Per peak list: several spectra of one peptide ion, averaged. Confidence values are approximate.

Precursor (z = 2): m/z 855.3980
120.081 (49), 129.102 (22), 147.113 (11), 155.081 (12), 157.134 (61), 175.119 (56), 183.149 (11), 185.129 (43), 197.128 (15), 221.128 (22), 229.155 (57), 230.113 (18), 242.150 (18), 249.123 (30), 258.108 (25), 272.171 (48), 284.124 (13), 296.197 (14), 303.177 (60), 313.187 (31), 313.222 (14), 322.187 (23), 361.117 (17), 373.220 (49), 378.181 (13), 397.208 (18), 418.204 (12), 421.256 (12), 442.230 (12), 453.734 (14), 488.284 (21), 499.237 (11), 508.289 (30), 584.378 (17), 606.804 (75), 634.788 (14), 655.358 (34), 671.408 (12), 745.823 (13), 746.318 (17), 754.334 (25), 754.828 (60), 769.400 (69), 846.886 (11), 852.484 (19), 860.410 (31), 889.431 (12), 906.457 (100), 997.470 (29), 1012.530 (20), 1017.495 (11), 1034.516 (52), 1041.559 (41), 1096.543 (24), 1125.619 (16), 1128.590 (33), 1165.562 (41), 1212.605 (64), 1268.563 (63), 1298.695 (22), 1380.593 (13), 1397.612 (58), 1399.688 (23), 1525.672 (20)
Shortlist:
* ALQECMQHNFSVFR	near certain
Modified residues: none; Formula: C74H112N22O21S2; Calculated mass: 1708.7814 Da; Matched intensity: 52%; Bonds covered: 12 of 13; Source protein: Succinate dehydrogenase flavoprotein subunit (sdhA, P0AC41); Protein positions: 462-475; Taxon: Escherichia coli; Order not shown by the fragments: A1-L2
Peak assignments: Imm-F (120.08), a_2 (157.13), y_1 (175.12), b_2 (185.13), int. QE-CO (230.11), int. LQ (242.15), int. QE (258.11), b_3 (313.19), y_2 (322.19), int. QEC (361.12), y_3 (421.26), b_4 (442.23), y_7²⁺ (453.73), y_4 (508.29), y_10²⁺ (634.79), y_5 (655.36), y_12-H2O²⁺ (754.33), y_12-NH3²⁺ (754.83), y_6 (769.40), parent-NH3²⁺ (846.89), y_7-NH3 (889.43), y_7 (906.46), y_8-NH3 (1017.50), y_8 (1034.52), y_9 (1165.56), y_10 (1268.56), y_11-NH3 (1380.59), y_11 (1397.61), y_12 (1525.67)

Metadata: The biological material was derived from Escherichia coli. Method used for fragmentation: HCD.